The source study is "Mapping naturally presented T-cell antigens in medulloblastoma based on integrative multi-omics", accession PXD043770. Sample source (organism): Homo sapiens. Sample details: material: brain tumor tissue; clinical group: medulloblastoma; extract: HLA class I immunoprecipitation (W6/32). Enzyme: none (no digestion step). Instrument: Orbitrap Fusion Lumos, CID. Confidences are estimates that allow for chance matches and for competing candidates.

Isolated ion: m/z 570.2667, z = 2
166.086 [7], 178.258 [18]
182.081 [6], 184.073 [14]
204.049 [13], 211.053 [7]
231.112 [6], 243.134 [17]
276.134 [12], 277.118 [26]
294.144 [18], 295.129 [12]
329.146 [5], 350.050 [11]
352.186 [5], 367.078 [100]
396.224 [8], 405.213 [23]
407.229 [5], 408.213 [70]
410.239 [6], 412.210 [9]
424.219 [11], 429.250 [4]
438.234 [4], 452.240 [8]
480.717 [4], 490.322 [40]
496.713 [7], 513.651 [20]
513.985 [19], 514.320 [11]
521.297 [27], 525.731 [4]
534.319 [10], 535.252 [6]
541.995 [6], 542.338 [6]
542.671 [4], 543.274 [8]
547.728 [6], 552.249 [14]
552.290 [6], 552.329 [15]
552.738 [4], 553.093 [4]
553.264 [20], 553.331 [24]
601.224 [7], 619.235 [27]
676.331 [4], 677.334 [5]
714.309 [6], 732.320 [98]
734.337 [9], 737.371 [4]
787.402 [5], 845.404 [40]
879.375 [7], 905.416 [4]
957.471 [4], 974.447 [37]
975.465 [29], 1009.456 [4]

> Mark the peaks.
166.086 = y(1) | 295.129 = y(2) | 408.213 = y(3) | 521.297 = y(4) | 737.371 = y(6) | 619.235 = b(5) | 732.320 = b(6) | 845.404 = b(7) | 974.447 = b(8) | 277.118 = y(2)-18 | 601.224 = b(5)-18 | 714.309 = b(6)-18

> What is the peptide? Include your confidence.
SEWSEIIEF 99%

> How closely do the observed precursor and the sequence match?
Error in ppm: +0.5 (calculated m/z 570.2664).

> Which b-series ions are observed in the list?
b5, b6, b7 and b8.